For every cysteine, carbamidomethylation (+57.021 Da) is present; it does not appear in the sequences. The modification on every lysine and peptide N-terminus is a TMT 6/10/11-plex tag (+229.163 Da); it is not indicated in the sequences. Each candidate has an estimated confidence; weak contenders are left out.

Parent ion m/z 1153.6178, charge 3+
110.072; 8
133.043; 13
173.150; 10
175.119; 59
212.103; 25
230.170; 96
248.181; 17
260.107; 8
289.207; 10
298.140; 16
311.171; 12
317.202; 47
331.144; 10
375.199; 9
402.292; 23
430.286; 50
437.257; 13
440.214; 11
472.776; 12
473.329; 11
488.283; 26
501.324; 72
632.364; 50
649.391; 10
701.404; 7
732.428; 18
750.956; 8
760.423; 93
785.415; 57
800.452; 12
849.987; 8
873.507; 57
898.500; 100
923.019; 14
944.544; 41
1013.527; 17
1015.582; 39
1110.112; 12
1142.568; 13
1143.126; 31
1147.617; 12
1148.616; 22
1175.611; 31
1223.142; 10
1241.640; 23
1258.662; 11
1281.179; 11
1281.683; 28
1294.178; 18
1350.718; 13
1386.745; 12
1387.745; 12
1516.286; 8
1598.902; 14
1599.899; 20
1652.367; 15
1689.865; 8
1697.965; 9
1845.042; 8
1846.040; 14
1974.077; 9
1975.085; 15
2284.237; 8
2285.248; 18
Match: SIAMQIAACPNVEFVKVEDIPAEIAER 0.99
Chemical formula: C147[13C]8H254N36[15N]2O46S2
Theoretical neutral mass: 3457.8355 Da
Bonds covered: 21 of 26
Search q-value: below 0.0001
Observed mass: 3457.832 Da
Residues the ladder does not order: P10-V12, P21-E23, A25-E26
Peak identities: immonium C(cam) (133.04), y1 (175.12), internal-PN (212.10), tag ion (230.17), internal-MQ (260.11), a1 (289.21), internal-PAE (298.14), internal-PNV (311.17), b1 (317.20), internal-AMQ (331.14), y3 (375.20), a2 (402.29), b2 (430.29), internal-PNVE (440.21), a3 (473.33), y4 (488.28), b3 (501.32), b4 (632.36), internal-KVED (701.40), a5 (732.43), b5 (760.42), y7 (785.42), b6 (873.51), y8 (898.50), y14(2+) (923.02), b7 (944.54), y9 (1013.53), b8 (1015.58), y10 (1142.57), p-H2O(3+) (1147.62), b9 (1175.61), y11 (1241.64), b19(2+) (1281.18), b19(2+)+i (1281.68), y12 (1598.90), y12+i (1599.90), y13 (1697.97), y14 (1845.04), y14+i (1846.04), y15 (1974.08), y15+i (1975.09), y18 (2284.24), y18+i (2285.25)

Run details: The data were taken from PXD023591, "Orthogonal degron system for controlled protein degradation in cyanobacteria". The sample under study is from Synechococcus elongatus PCC 7942 = FACHB-805. Digestion protease: trypsin.